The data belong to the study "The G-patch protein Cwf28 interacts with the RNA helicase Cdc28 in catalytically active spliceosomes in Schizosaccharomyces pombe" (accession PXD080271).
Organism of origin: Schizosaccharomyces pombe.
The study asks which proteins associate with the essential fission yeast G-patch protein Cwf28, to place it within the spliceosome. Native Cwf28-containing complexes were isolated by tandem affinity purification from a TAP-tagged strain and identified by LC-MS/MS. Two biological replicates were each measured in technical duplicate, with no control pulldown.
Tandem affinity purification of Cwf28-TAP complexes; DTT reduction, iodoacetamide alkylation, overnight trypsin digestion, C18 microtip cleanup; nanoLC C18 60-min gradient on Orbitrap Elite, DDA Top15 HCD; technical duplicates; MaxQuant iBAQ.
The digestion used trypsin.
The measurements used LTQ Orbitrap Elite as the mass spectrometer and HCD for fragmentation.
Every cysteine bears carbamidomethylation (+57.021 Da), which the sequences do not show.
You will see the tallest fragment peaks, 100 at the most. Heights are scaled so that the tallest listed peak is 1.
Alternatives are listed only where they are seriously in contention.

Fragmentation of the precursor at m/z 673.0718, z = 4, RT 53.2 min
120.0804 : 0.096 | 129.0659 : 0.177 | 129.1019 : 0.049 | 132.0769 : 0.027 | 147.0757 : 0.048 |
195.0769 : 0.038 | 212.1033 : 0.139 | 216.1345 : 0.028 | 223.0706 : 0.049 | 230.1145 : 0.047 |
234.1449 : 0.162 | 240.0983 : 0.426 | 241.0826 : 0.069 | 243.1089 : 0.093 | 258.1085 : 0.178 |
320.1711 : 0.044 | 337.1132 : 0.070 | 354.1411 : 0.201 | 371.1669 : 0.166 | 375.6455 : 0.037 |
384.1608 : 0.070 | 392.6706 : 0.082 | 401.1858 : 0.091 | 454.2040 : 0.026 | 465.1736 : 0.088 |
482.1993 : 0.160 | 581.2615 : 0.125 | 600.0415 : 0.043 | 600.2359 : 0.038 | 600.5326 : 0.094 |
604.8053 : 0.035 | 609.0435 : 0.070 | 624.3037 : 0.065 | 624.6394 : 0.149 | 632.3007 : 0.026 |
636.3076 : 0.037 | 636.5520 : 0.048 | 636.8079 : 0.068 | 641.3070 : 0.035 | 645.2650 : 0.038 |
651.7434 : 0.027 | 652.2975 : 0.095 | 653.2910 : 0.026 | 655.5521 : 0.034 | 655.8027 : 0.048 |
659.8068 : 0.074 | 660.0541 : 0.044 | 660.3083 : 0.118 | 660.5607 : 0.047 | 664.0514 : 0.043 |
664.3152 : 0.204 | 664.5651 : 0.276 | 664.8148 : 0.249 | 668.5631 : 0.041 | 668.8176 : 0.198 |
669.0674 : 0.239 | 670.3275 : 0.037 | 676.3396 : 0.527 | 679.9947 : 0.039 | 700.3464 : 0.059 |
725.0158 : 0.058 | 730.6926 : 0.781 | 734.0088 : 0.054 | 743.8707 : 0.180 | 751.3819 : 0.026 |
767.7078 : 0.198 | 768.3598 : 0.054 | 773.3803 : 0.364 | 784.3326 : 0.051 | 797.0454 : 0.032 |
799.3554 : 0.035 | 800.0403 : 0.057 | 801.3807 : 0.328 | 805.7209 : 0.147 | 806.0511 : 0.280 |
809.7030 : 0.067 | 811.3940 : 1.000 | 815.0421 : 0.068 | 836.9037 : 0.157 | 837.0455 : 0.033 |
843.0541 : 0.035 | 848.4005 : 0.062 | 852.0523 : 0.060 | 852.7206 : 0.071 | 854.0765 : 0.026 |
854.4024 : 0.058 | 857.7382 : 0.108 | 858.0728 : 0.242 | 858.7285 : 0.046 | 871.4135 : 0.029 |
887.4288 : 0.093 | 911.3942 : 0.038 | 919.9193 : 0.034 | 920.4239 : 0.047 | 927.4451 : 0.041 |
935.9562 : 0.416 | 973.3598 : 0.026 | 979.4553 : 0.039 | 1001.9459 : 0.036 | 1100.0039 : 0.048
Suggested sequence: EQNQYRPTADSFRPLSFASMESK
P(correct): 99%
PTMs: none
Calculated monoisotopic mass: 2688.2602 Da
Precursor mass error: -0.8 ppm
Explained intensity: 58%
Protein: Uncharacterized protein C19C7.04c (SPBC19C7.04c, O60153)
Location: 83-105
Order not shown by the fragments: S11-F17, S19-E21
Interpreted peaks: 234.1449 -> y2 +SK; 581.2615 -> y5 +SME; 652.2975 -> y6 +A; 743.8707 -> y13++; 801.3807 -> y14++ +D; 836.9037 -> y15++ +A; 887.4288 -> y16++ +T; 935.9562 -> y17++ +P; 624.3037 -> y17+++; 676.3396 -> y18+++ +R; 730.6926 -> y19+++ +Y; 773.3803 -> y20+++ +Q; 811.3940 -> y21+++ +N; 854.0765 -> y22+++ +Q; 258.1085 -> b2 +EQ; 679.9947 -> b17+++; 848.4005 -> b22+++; 129.1019 -> y1-H2O; 216.1345 -> y2-H2O; 927.4451 -> y17-NH3++; 240.0983 -> b2-H2O; 241.0826 -> b2-NH3; 354.1411 -> b3-H2O; 482.1993 -> b4-H2O; 645.2650 -> b5-H2O; 401.1858 -> b6-H2O++; 230.1145 -> a2; 668.5631 -> prec-H2O++++; 668.8176 -> prec-NH3++++; 243.1089 -> QN internal; 320.1711 -> YR internal; 371.1669 -> QNQ internal; 120.0804 -> imm F; 669.0674 -> prec-NH3++++ 13C